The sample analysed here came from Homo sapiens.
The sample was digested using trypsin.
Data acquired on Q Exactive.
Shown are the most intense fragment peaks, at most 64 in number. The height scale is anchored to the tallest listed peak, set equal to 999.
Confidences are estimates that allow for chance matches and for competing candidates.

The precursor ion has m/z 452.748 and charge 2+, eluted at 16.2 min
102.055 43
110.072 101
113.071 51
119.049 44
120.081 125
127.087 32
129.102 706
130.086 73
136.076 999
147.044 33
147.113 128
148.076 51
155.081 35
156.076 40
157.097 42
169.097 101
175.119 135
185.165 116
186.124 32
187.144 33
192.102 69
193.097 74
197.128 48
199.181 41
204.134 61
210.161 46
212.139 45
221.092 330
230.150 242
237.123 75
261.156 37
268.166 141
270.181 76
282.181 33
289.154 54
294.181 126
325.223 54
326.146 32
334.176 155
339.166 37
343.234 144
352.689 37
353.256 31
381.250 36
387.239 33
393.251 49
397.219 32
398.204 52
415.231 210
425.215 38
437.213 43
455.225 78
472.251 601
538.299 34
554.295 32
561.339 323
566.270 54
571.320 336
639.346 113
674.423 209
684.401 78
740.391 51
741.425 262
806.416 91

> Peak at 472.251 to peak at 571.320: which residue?
The residue mass of valine (V) is 99.068, which matches the gap of 99.069.

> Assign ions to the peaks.
147.11 y1, 204.13 y2, 415.23 y4, 472.25 y5, 571.32 y6, 684.40 y7, 741.43 y8, 221.09 b2, 334.18 b3, 129.10 y1-H2O, 130.09 y1-NH3, 186.12 y2-H2O, 397.22 y4-H2O, 398.20 y4-NH3, 455.23 y5-NH3, 554.30 y6-NH3, 193.10 a2, 127.09 internal GP-CO, 155.08 internal GP, 157.10 internal VG, 270.18 internal GLV, 326.15 internal GPNG, 136.08 immonium Y

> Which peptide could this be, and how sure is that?
- YGLVGPNGK	very high, 99%

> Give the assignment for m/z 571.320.
The peak at m/z 571.320 is the ion y6, which here means the last 6 residues (VGPNGK), charge 1+.

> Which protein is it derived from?
ATP-binding cassette sub-family F member 1 (ABCF1, Q8NE71), residues 332 to 340.